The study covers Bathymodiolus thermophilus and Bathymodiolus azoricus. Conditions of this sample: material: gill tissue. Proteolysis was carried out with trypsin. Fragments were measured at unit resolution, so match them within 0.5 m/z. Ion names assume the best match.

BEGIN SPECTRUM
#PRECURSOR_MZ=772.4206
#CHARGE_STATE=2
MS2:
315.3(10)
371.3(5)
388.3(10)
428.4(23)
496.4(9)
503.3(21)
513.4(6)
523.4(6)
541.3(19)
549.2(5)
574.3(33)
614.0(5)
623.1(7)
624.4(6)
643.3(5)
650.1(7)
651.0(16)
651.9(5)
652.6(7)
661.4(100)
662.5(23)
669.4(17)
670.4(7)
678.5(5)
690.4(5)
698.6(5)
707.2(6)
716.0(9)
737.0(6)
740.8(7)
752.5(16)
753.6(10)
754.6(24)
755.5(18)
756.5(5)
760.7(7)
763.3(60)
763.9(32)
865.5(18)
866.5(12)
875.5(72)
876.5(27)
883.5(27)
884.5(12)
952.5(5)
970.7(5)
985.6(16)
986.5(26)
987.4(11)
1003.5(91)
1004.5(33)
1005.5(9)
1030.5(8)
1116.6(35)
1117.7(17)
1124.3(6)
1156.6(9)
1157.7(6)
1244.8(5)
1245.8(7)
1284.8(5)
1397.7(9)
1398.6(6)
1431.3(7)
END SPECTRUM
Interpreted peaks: 371.3: y3-NH3 | 388.3: y3 | 428.4: b4 | 503.3: y4 | 513.4: a5 | 523.4: b5-H2O | 541.3: b5 | 574.3: y5 | 614.0: y11-H2O++ | 643.3: y6-H2O | 661.4: y6 | 662.5: y6 M+1 | 669.4: b6 | 670.4: b6 M+1 | 678.5: y12-H2O++ | 716.0: y13++ | 752.5: b7-H2O | 753.6: b7-H2O M+1 | 763.3: p-H2O++ | 865.5: b8-H2O | 875.5: y8 | 876.5: y8 M+1 | 883.5: b8 | 884.5: b8 M+1 | 952.5: b9-H2O | 970.7: b9 | 985.6: y9-H2O | 986.5: y9-NH3 | 987.4: y9-NH3 M+1 | 1003.5: y9 | 1004.5: y9 M+1 | 1116.6: y10 | 1117.7: y10 M+1 | 1156.6: b11 | 1157.7: b11 M+1 | 1244.8: y11 | 1284.8: b12 | 1397.7: b13 | 1398.6: b13 M+1
Proposed peptide: IGEQIQTLSADQLK - near certain, 99%
Matched intensity: 78%; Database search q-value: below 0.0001; Neutral mass: 1542.827 Da